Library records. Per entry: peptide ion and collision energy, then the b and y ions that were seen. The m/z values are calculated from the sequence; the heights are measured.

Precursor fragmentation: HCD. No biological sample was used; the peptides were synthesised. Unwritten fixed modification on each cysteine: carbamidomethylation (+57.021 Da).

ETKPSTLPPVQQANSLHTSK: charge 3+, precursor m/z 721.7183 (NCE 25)
147.113(8) <y1>
234.145(6) <y2>
335.193(12) <y3>
359.193(4) <b3>
427.735(16) <b8 2+>
472.251(7) <y4>
476.261(9) <b9 2+>
493.257(6) <y9 2+>
557.286(12) <y10 2+>
644.325(4) <b6>
655.347(5) <y12 2+>
672.367(9) <y6>
689.372(5) <b13 2+>
703.873(100) <y13 2+>
757.409(29) <b7>
786.410(19) <y7>
854.455(5) <y16 2+>
854.462(5) <b8>
857.448(33) <y8>
902.981(63) <y17 2+>
914.981(5) <b17 2+>
985.506(24) <y9>
1050.583(9) <b10>
1113.565(18) <y10>
1309.686(12) <y12>
1406.739(8) <y13>

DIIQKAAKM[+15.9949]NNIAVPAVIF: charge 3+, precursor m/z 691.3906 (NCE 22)
166.086(18) <y1>
229.118(2) <b2>
279.170(22) <y2>
342.202(1) <b3>
378.239(1) <y3>
470.261(1) <b4>
508.284(1) <b9 2+>
546.329(3) <y5>
669.393(1) <b6>
678.869(1) <b12 2+>
714.387(2) <b13 2+>
740.430(2) <b7>
763.922(27) <b14 2+>
812.448(1) <b15 2+>
847.967(39) <b16 2+>
865.985(1) <y16 2+>
897.501(100) <b17 2+>
954.043(16) <b18 2+>

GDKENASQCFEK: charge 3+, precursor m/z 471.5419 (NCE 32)
147.113(47) <y1>
173.056(10) <b2>
272.622(3) <b5 2+>
276.155(29) <y2>
292.131(8) <y4 2+>
301.151(5) <b3>
308.140(3) <b6 2+>
351.656(4) <b7 2+>
423.224(41) <y3>
430.193(19) <b4>
544.236(45) <b5>
583.254(100) <y4>
615.273(43) <b6>
620.785(9) <y10 2+>
702.305(10) <b7>
711.313(47) <y5>
798.345(56) <y6>

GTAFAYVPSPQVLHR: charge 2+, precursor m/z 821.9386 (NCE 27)
175.119(4) <y1>
230.114(4) <b3>
312.178(3) <y2>
377.182(3) <b4>
425.262(2) <y3>
448.219(7) <b5>
467.267(4) <y8 2+>
611.282(11) <b6>
710.351(7) <b7>
749.442(4) <y6>
836.474(3) <y7>
933.526(100) <y8>
1032.595(14) <y9>
1195.658(10) <y10>
1266.695(4) <y11>

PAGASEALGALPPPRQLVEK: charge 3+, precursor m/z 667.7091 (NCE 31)
147.113(18) <y1>
169.097(35) <b2>
226.119(25) <b3>
276.155(11) <y2>
297.156(25) <b4>
375.224(1) <y3>
384.188(7) <b5>
483.790(10) <y8 2+>
513.230(7) <b6>
532.317(100) <y9 2+>
584.267(18) <b7>
588.859(10) <y10 2+>
652.888(21) <y12 2+>
697.352(8) <b8>
709.430(12) <y13 2+>
744.948(14) <y14 2+>
754.373(24) <b9>
825.410(35) <b10>
852.986(18) <y16 2+>
869.520(4) <y7>
888.504(5) <y17 2+>
917.015(29) <y18 2+>
938.494(9) <b11>
952.534(21) <y19 2+>
966.573(22) <y8>
1063.626(91) <y9>
1176.710(6) <y10>
1304.769(7) <y12>

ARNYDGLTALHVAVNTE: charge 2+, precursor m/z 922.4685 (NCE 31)
148.060(2) <y1>
228.146(2) <b2>
249.108(5) <y2>
342.188(2) <b3>
363.151(5) <y3>
446.220(3) <b8 2+>
462.219(1) <y4>
481.738(5) <b9 2+>
505.252(2) <b4>
533.257(2) <y5>
538.280(6) <b10 2+>
606.810(100) <b11 2+>
620.279(30) <b5>
632.325(1) <y6>
656.344(52) <b12 2+>
677.300(2) <b6>
691.862(72) <b13 2+>
741.397(16) <b14 2+>
769.384(8) <y7>
790.384(6) <b7>
798.418(13) <b15 2+>
848.942(3) <b16 2+>
891.432(7) <b8>
962.469(23) <b9>
1075.553(74) <b10>
1212.612(13) <b11>
1224.658(3) <y12>
1311.680(7) <b12>
1382.718(3) <b13>
1481.786(1) <b14>

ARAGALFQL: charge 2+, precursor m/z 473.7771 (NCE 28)
132.102(17) <y1>
228.146(2) <b2>
260.160(10) <y2>
270.666(3) <b6 2+>
344.200(9) <b7 2+>
356.204(1) <b4>
407.229(2) <y3>
408.230(1) <b8 2+>
427.241(9) <b5>
540.325(100) <b6>
687.394(69) <b7>
815.452(25) <b8>